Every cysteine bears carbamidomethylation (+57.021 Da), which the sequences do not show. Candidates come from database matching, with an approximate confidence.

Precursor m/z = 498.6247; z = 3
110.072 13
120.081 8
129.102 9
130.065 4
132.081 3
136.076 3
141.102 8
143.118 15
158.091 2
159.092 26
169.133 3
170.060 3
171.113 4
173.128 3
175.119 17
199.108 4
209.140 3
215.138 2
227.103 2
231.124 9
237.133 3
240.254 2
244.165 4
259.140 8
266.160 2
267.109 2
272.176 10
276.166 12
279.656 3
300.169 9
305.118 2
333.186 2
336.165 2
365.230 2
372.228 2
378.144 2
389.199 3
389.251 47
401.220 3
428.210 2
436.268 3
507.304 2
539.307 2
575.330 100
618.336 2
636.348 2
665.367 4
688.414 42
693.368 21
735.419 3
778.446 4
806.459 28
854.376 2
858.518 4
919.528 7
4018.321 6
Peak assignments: 175.119 (y(1) +R), 276.166 (y(2) +T), 389.251 (y(3) +L), 575.330 (y(4) +W), 688.414 (y(5) +L), 858.518 (y(7) +GL), 266.160 (b(2) +KH), 365.230 (b(3) +V), 436.268 (b(4) +A), 507.304 (b(5) +A), 636.348 (b(6) +E), 693.368 (b(7) +G), 806.459 (b(8) +L), 919.528 (b(9) +L), 158.091 (y(1)-17), 259.140 (y(2)-17), 372.228 (y(3)-17), 279.656 (y(4)-17^2+), 618.336 (b(6)-18), 143.118 (int(VA-28)), 171.113 (int(VA)), 209.140 (int(HV-28)), 215.138 (int(LT)), 237.133 (int(HV)), 272.176 (int(LW-28)), 300.169 (int(LW)), 401.220 (int(WLT)), 110.072 (imm H), 159.092 (imm W)
Top hit: KHVAAEGLLWLTR 99%
Modified residues: none | Precursor error: +0.6 ppm | Bond coverage: 11 of 12 | Protein's organism: Verticillium dahliae | Measured neutral mass: 1492.852 Da | Order taken from the database: K1-H2

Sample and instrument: Derived from Verticillium dahliae JR2. Digestion of the proteins employed trypsin. Mass spectrometer used: Q Exactive HF. These are deconvoluted peaks, so an ion of higher charge, the precursor included, can appear at its 1+ m/z.